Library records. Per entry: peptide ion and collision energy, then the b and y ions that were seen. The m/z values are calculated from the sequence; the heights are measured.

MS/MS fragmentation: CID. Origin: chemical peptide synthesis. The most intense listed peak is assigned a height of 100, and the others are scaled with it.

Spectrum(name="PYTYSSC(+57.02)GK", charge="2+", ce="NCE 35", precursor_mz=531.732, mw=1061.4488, mzs=[802.340,701.292,261.123,965.403,362.171,538.229,483.205,451.197,525.234,364.165,916.351,612.266,204.134,401.674,859.329,699.298,226.102,351.150], intensities=[100,26,25,15,13,9,8,6,5,3,2,2,2,1,1,1,1,1], ann=["y7","y6","b2","y8","b3","y5","y8++","y4","b4","y3","b8","b5","y2","y7++","b7","b6","y4++","y6++"])

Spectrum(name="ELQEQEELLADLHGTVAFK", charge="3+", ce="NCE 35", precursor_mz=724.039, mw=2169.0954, mzs=[900.462,835.941,771.912,964.492,707.390,529.785,586.327,494.267,294.181,642.869,436.753,622.356,987.526,1058.563,500.235,886.379,999.463,1112.547,1012.502,803.391,628.294,565.334,380.211,759.415,243.134,903.449,283.171,938.968,774.881,757.336,872.499,1171.647,371.193,464.287,1183.584,365.218,1411.695,853.915,1021.034], intensities=[100,66,62,37,30,24,23,18,15,11,6,5,3,3,3,3,2,2,2,2,2,2,2,2,2,2,2,2,2,2,1,1,1,1,1,1,1,1,1], ann=["y16++","y15++","y14++","y17++","y13++","y10++","y11++","y9++","y2","y12++","y8++","y6","y9","y10","b4","b7","b8","b9","b18++","b14++","b5","y5","y7++","y7","b2","b16++","y5++","b17++","b13++","b6","y8","y11","b3","y4","b10","y3","b12","b15++","y18++"])

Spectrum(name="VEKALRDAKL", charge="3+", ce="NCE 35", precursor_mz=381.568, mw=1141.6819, mzs=[457.793,522.314,229.118,331.234,358.227,786.483,812.462,132.102,349.221,428.250,883.500,715.446,357.213,260.197,446.261,602.362,130.602,301.685,697.436,541.334,223.634,166.121,271.171,914.578,214.629,179.110], intensities=[100,45,11,11,4,3,3,2,2,2,1,1,1,1,1,1,1,1,1,1,1,1,1,1,1,1], ann=["y8++","y9++","b2","y3","y6++","y7","b7","y1","b6++","b4","b8","y6","b3","y2","y4","y5","y2++","y5++","b6","b5","y4++","y3++","b5++","y8","b4++","b3++"])

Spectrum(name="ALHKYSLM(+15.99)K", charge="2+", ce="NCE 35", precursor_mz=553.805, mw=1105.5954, mzs=[461.744,657.328,785.423,322.187,450.282,494.264,922.482,960.497,613.346,480.752,518.286,813.462,294.148,700.378,407.232,407.235,393.215,185.128,329.167,307.176,1035.566], intensities=[100,31,27,19,9,8,7,7,6,6,6,5,4,3,2,2,1,1,1,1,1], ann=["y7++","y5","y6","b3","b4","y4","y7","b8","b5","b8++","y8++","b7","y2","b6","y3","b7++","y6++","b2","y5++","b5++","y8"])

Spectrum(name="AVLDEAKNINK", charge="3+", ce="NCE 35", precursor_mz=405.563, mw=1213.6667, mzs=[522.788,171.113,466.246,572.322,344.211,408.732,534.788,284.197,488.283,528.266,147.113,261.156,374.240,687.415,364.203,599.304,308.692,616.378,816.457,477.766,244.645,421.224,841.441,727.398,931.484,954.525,187.624,131.081,1044.568,399.224], intensities=[100,46,32,25,14,3,3,3,3,2,1,1,1,1,1,1,1,1,1,1,1,1,1,1,1,1,1,1,1,1], ann=["y9++","b2","y8++","y10++","y6++","y7++","b10++","b3","y4","b5","y1","y2","y3","y6","b7++","b6","y5++","y5","y7","b9++","y4++","b8++","b8","b7","y8","b9","y3++","y2++","y9","b4"])

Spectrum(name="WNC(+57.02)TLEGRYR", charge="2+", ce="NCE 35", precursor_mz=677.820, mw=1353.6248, mzs=[551.305,527.759,584.780,1180.520,338.182,1017.457,590.764,301.130,461.160,804.334,894.479,447.743,793.432,1054.510,509.232,494.283,562.208,397.219,861.356,1168.553,680.347], intensities=[100,37,33,24,17,16,15,15,12,11,9,9,8,8,7,5,4,3,1,1,1], ann=["y4","y8++","y9++","b9","y2","b8","b9++","b2","b3","b6","y7","y7++","y6","y8","b8++","y3","b4","y6++","b7","y9","y5"])